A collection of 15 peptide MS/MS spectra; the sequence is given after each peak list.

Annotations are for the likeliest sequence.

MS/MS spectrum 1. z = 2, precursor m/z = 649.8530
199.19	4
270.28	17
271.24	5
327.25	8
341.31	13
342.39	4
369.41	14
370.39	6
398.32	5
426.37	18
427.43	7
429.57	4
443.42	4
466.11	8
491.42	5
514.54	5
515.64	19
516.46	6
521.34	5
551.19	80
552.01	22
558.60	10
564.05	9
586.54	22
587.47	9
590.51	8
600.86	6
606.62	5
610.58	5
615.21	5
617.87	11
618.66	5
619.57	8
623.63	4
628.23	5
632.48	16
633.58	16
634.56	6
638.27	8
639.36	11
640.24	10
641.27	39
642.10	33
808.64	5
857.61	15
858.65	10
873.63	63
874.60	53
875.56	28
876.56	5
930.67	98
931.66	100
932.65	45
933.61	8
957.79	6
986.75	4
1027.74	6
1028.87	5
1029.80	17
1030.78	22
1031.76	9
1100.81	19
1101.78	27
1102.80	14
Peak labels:
491.42	y5
590.51	y6 +V
873.63	y9 +PGE
930.67	y10 +G
466.11	y10++
1029.80	y11 +V
515.64	y11++
1100.81	y12 +A
551.19	y12++
199.19	b2 +VV
270.28	b3 +A
369.41	b4 +V
426.37	b5 +G
808.64	b9
341.31	a4
398.32	a5
641.27	p-H2O++
Suggested sequence: VVAVGPGEVTEGGK, 90%
Precursor error: +2.8 ppm | Explained intensity: 40% | Bonds covered: 6 of 13 | Protein's organism: Selaginella moellendorffii

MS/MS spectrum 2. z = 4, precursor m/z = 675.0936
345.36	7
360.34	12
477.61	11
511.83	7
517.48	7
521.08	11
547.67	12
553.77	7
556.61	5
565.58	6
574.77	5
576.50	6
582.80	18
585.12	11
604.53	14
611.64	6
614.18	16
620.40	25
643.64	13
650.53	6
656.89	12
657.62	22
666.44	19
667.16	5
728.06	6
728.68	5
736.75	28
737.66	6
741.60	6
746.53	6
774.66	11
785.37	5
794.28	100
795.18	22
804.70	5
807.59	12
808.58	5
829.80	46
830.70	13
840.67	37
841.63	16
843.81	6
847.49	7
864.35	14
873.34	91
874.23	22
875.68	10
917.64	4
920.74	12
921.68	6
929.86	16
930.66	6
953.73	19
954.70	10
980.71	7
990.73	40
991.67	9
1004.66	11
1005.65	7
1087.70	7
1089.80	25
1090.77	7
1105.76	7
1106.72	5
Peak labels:
585.12	y11++
736.75	y14++ +DGM
794.28	y15++ +D
829.80	y16++ +A
873.34	y17++ +S
929.86	y18++ +I
840.67	b8
953.73	b9 +I
477.61	b9++
521.08	b10++ +S
656.89	b19+++
841.63	b8 iso1
954.70	b9 iso1
Suggested sequence: TGEEKPVVISADDGMRPNANVADLAK, 90%
Precursor error: +0.5 ppm | Explained intensity: 43% | Bonds covered: 7 of 25

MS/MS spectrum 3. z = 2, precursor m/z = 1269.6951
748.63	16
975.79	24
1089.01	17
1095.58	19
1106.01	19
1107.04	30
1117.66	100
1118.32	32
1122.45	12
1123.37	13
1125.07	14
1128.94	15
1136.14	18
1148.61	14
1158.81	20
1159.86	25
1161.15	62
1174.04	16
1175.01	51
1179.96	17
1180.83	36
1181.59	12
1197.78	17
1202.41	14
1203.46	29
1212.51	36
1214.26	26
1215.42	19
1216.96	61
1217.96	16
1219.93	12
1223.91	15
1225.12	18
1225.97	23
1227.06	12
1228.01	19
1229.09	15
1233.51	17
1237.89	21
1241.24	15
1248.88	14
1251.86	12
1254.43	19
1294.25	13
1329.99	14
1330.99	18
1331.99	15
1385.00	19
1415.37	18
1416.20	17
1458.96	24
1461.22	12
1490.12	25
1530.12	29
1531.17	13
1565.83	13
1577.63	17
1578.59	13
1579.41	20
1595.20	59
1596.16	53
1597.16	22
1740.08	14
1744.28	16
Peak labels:
748.63	y7
975.79	y9 +NL
1089.01	y10 +I
1159.86	y11 +A
1216.96	y12 +G
1329.99	y13 +I
1458.96	y14 +E
1530.12	y15 +A
1744.28	y17 +TL
1148.61	y22++
1217.96	y12 iso1
1531.17	y15 iso1
Suggested sequence: QDLPELVTLAEIGAINLSSAVTQR, 90%
Precursor error: +2.2 ppm | Explained intensity: 18% | Bonds covered: 10 of 23 | Protein's organism: Selaginella moellendorffii

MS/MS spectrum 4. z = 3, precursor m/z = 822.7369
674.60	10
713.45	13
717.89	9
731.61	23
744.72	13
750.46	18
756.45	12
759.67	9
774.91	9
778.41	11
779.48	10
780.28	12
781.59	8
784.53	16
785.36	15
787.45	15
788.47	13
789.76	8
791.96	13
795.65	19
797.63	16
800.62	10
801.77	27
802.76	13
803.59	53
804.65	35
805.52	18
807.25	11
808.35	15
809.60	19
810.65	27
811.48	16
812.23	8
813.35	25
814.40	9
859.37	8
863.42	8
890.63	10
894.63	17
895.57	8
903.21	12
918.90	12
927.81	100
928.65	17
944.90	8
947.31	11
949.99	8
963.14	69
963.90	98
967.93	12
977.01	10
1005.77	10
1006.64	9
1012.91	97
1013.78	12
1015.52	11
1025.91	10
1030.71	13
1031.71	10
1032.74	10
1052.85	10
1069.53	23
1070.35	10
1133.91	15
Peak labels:
927.81	y16++
963.14	y17++ +A
1012.91	y18++ +V
674.60	b12++
731.61	b13++ +N
903.21	b16++ +PFV
Suggested sequence: LSELVAPEAHHYNPFVSPESDK, 90%
Precursor error: +1.0 ppm | Explained intensity: 26% | Bonds covered: 6 of 21 | Protein's organism: Selaginella moellendorffii

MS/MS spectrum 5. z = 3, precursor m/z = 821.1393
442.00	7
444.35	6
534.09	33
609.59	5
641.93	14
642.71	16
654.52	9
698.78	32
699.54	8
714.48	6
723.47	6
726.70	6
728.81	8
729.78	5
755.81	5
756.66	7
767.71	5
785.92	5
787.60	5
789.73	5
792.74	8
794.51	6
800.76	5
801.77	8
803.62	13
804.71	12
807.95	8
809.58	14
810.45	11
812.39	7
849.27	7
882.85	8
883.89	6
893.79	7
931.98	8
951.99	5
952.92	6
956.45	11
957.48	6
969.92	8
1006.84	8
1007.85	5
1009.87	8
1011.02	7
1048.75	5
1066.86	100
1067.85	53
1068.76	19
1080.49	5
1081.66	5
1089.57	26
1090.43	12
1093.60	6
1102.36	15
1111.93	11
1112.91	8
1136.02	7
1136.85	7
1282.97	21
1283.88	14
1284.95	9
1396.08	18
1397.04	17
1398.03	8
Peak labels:
444.35	y4
882.85	y8
442.00	y8++
969.92	y9 +S
1066.86	y10 +P
534.09	y10++
728.81	y13++ +EFL
1089.57	y20++
723.47	b7
794.51	b8 +A
893.79	b9 +V
1006.84	b10 +I
1136.02	b11 +E
1282.97	b12 +F
641.93	b12++
1396.08	b13 +L
698.78	b13++
1009.87	b19++
767.71	y7-H2O
1048.75	y10-H2O
1007.85	b10 iso1
1067.85	y10 iso1
1283.88	b12 iso1
1397.04	b13 iso1
Suggested sequence: GVQPLLDAVIEFLPSPVELPSIK, 99%
Precursor error: +3.3 ppm | Explained intensity: 56% | Bonds covered: 11 of 22

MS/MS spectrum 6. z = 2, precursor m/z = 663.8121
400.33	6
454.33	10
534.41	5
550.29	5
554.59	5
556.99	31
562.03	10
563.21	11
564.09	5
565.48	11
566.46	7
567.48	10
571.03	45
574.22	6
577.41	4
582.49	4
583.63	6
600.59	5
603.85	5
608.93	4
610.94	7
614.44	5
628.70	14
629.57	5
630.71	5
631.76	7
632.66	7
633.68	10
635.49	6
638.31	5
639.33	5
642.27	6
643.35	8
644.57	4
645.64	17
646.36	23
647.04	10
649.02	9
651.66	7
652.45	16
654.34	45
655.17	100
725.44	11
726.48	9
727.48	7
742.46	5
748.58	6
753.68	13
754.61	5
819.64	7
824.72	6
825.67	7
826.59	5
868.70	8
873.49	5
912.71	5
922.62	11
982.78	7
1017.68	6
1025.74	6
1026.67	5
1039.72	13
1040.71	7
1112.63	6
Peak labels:
454.33	y4
567.48	y5 +L
654.34	y6 +S
753.68	y7 +V
868.70	y8 +D
982.78	y9 +N
1039.72	y10 +G
571.03	y11++ +T
873.49	b9
1017.68	b11 +GS
562.03	y11-H2O++
742.46	b8-H2O
912.71	b10-H2O
655.17	p-H2O++
754.61	y7 iso1
1040.71	y10 iso1
Suggested sequence: DATGNDVSLGSYK, 99%
Precursor error: -0.2 ppm | Explained intensity: 43% | Bonds covered: 9 of 12

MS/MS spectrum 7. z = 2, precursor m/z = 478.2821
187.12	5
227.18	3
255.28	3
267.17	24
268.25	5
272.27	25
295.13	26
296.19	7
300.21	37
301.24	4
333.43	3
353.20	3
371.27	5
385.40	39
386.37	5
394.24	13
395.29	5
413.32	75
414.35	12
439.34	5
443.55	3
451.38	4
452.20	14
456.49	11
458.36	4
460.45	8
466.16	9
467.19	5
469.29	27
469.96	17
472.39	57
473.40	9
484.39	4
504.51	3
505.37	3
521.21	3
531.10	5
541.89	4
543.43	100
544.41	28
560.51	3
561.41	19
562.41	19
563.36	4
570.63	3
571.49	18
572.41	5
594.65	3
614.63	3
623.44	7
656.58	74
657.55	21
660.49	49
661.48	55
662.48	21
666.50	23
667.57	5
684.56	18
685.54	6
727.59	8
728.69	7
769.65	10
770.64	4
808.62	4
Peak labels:
385.40	y3 +LPR
472.39	y4 +S
543.43	y5 +A
656.58	y6 +L
769.65	y7 +L
187.12	b2 +DA
300.21	b3 +L
413.32	b4 +L
484.39	b5 +A
571.49	b6 +S
684.56	b7 +L
255.28	y2-NH3
666.50	b7-H2O
272.27	y2 or a3
469.29	p-H2O++
386.37	y3 iso1
414.35	b4 iso1
473.40	y4 iso1
544.41	y5 iso1
572.41	b6 iso1
657.55	y6 iso1
667.57	b7-H2O iso1
685.54	b7 iso1
770.64	y7 iso1
Suggested sequence: DALLASLPR, 99%
Precursor error: -0.2 ppm | Explained intensity: 60% | Bonds covered: 6 of 8

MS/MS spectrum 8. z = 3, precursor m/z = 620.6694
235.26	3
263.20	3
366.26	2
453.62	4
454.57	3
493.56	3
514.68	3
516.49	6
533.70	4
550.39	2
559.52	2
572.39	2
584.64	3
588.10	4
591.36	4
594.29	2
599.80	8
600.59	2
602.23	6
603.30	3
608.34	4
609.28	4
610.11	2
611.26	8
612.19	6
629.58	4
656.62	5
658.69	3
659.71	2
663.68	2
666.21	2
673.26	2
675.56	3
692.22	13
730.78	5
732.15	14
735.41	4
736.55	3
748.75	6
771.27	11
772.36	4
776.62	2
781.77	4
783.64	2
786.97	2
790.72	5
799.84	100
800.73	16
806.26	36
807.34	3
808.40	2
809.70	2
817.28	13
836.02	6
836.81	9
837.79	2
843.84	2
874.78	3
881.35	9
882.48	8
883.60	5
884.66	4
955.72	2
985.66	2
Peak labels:
771.27	y13++
799.84	y14++ +G
881.35	y15++ +Y
263.20	b2 +VY
Suggested sequence: VYGPLKPEAEM(ox)IDLIR, 99%
Precursor error: +0.1 ppm | Explained intensity: 30% | Bonds covered: 3 of 15

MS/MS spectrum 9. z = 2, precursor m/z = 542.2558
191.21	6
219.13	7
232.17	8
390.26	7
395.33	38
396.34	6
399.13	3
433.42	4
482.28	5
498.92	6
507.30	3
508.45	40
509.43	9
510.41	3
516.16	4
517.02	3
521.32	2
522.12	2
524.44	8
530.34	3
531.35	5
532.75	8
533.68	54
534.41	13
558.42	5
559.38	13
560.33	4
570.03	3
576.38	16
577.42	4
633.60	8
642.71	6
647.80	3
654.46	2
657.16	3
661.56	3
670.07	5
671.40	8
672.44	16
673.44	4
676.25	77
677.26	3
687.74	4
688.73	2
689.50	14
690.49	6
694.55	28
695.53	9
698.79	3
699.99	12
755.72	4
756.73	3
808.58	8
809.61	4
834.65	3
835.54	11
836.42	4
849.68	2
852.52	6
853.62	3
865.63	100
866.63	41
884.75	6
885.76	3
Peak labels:
232.17	y2 +GR
395.33	y3 +Y
508.45	y4 +L
694.55	y5 +W
808.58	y6 +N
865.63	y7 +G
498.92	y8++ +M
219.13	b2 +SM
390.26	b4 +GN
576.38	b5 +W
689.50	b6 +L
852.52	b7 +Y
558.42	b5-H2O
559.38	b5-NH3
671.40	b6-H2O
672.44	b6-NH3
835.54	b7-NH3
191.21	a2
533.68	p-H2O++
396.34	y3 iso1
509.43	y4 iso1
560.33	b5-NH3 iso1
577.42	b5 iso1
673.44	b6-NH3 iso1
690.49	b6 iso1
695.53	y5 iso1
809.61	y6 iso1
836.42	b7-NH3 iso1
853.62	b7 iso1
866.63	y7 iso1
Suggested sequence: SMGNWLYGR, 99%
Precursor error: +0.3 ppm | Explained intensity: 69% | Bonds covered: 7 of 8 | Protein's organism: Selaginella moellendorffii

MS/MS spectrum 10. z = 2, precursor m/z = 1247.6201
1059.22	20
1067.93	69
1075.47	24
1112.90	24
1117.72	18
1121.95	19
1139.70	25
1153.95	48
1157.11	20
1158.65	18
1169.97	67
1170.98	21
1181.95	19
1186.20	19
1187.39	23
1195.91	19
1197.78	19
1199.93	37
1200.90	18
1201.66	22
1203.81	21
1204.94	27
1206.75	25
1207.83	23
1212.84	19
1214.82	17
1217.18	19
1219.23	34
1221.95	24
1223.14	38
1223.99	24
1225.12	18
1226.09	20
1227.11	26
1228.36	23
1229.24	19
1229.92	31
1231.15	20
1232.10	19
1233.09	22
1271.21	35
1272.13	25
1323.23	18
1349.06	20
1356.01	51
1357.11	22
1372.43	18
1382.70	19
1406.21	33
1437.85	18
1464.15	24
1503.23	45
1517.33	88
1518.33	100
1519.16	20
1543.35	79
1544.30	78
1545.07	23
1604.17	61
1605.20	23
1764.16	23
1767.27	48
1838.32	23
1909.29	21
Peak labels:
1112.90	y10
1169.97	y11 +G
1356.01	y13 +DA
1503.23	y14 +F
1604.17	y15 +T
1767.27	y16 +Y
1838.32	y17 +A
1909.29	y18 +A
1067.93	y20++ +PQ
1139.70	b11
1382.70	b14 +DAG
1764.16	b18
1170.98	y11 iso1
1357.11	y13 iso1
1605.20	y15 iso1
Suggested sequence: SEGSPQAAYTFDAGPNAVIFVPQK, 90%
Precursor error: +3.2 ppm | Explained intensity: 28% | Bonds covered: 10 of 23

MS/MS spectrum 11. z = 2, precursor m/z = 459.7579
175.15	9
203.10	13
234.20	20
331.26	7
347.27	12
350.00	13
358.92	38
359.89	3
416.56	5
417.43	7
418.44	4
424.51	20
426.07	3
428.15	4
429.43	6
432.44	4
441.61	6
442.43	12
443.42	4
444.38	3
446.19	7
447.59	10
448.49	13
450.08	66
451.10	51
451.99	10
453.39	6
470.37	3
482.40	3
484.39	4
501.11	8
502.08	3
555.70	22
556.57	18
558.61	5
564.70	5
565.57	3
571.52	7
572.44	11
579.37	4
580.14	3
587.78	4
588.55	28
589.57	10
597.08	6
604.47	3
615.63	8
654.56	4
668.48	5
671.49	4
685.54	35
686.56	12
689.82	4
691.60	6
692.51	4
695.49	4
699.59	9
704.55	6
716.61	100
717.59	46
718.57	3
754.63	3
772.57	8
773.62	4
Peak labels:
234.20	y2 +SK
347.27	y3 +L
588.55	y5 +QL
716.61	y6 +Q
358.92	y6++
424.51	y7++ +M
203.10	b2 +AM
331.26	b3 +Q
572.44	b5 +QL
685.54	b6 +L
772.57	b7 +S
442.43	y4-H2O
571.52	y5-NH3
699.59	y6-NH3
350.00	y6-H2O++
668.48	b6-NH3
754.63	b7-H2O
175.15	a2
589.57	y5 iso1
686.56	b6 iso1
717.59	y6 iso1
773.62	b7 iso1
Suggested sequence: AMQQLLSK, 99%
Precursor error: +0.9 ppm | Explained intensity: 55% | Bonds covered: 6 of 7 | Protein's organism: Selaginella moellendorffii

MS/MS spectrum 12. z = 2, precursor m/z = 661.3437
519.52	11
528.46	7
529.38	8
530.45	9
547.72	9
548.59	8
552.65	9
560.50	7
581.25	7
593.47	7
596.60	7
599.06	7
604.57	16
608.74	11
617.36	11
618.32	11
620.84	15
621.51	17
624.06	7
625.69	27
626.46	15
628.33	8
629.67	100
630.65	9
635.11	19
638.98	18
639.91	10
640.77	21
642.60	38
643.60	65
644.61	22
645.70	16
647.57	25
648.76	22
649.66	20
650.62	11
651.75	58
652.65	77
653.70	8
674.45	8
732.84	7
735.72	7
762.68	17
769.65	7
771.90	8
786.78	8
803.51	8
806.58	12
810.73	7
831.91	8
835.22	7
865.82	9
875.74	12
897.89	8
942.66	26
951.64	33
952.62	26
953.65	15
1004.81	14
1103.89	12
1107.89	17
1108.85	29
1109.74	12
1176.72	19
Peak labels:
519.52	y4
647.57	y6 +GA
803.51	b8
652.65	p-H2O++
Suggested sequence: AM(ox)VELDGAPFKK, 99%
Precursor error: -1.5 ppm | Explained intensity: 11% | Bonds covered: 2 of 11 | Protein's organism: Selaginella moellendorffii

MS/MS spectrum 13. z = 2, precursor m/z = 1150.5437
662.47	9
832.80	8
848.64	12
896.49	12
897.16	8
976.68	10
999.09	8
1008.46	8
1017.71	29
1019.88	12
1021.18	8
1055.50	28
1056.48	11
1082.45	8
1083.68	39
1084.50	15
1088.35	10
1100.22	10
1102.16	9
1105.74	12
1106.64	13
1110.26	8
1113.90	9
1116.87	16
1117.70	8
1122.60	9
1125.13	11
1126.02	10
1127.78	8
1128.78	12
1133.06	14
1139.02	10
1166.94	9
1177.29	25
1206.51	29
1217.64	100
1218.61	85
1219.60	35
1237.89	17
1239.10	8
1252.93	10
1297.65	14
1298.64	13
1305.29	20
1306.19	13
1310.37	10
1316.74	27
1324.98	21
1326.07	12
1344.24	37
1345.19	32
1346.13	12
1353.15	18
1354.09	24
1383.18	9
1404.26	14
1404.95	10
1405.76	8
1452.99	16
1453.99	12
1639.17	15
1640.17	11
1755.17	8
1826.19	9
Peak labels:
1019.88	y9
1166.94	y10 +F
1237.89	y11 +A
1324.98	y12 +S
1452.99	y14 +GA
1639.17	y16 +GE
662.47	b6
848.64	b8 +GE
976.68	b10 +GA
1326.07	y12 iso1
1453.99	y14 iso1
1640.17	y16 iso1
Suggested sequence: (pyro)-QHQVADGEGASAFMNAWASIVK, 90%
Precursor error: +1.6 ppm | Explained intensity: 15% | Bonds covered: 6 of 21 | Protein's organism: Selaginella moellendorffii

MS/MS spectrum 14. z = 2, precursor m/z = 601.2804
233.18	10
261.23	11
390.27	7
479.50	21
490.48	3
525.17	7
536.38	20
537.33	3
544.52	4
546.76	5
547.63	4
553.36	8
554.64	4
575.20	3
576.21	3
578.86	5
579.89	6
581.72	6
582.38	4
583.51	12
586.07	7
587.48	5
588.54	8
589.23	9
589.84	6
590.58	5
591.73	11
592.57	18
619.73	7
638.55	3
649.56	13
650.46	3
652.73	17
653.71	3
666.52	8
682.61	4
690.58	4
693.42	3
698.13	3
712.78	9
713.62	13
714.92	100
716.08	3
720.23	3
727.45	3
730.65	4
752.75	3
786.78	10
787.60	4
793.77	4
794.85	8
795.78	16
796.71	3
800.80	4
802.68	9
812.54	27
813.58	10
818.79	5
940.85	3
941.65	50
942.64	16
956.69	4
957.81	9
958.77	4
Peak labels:
536.38	y4
649.56	y5 +L
812.54	y6 +Y
941.65	y7 +E
261.23	b2 +FL
390.27	b3 +E
553.36	b4 +Y
666.52	b5 +L
233.18	a2
592.57	p-H2O++
537.33	y4 iso1
650.46	y5 iso1
813.58	y6 iso1
942.64	y7 iso1
Suggested sequence: FLEYLDMDR, 95%
Precursor error: -1.9 ppm | Explained intensity: 34% | Bonds covered: 4 of 8

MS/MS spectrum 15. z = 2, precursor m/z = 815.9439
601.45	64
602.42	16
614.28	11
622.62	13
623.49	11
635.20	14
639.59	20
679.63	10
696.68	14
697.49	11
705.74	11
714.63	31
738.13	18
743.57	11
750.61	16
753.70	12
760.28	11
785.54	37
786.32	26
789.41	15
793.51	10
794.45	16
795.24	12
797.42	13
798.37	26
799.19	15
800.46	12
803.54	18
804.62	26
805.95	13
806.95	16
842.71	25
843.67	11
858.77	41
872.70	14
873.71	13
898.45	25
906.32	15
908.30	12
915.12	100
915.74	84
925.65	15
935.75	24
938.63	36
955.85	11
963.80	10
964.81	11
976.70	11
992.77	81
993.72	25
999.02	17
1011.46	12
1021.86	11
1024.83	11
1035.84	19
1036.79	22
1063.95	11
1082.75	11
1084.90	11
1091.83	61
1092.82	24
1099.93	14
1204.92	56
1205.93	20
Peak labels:
750.61	y6
935.75	y8 +NA
992.77	y9 +G
1091.83	y10 +V
1204.92	y11 +I
738.13	y14++ +NGV
639.59	b7
696.68	b8 +G
804.62	y7-NH3
622.62	b7-NH3
679.63	b8-NH3
993.72	y9 iso1
1092.82	y10 iso1
1205.93	y11 iso1
Suggested sequence: GVNGVIVGNAFDELVK, 90%
Precursor error: +0.4 ppm | Explained intensity: 29% | Bonds covered: 6 of 15 | Protein's organism: Selaginella moellendorffii

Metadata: The sample was taken from Selaginella moellendorffii. Protease: trypsin. Acquired on Orbitrap Fusion Lumos. Fragments were measured at unit resolution, so match them within 0.5 m/z.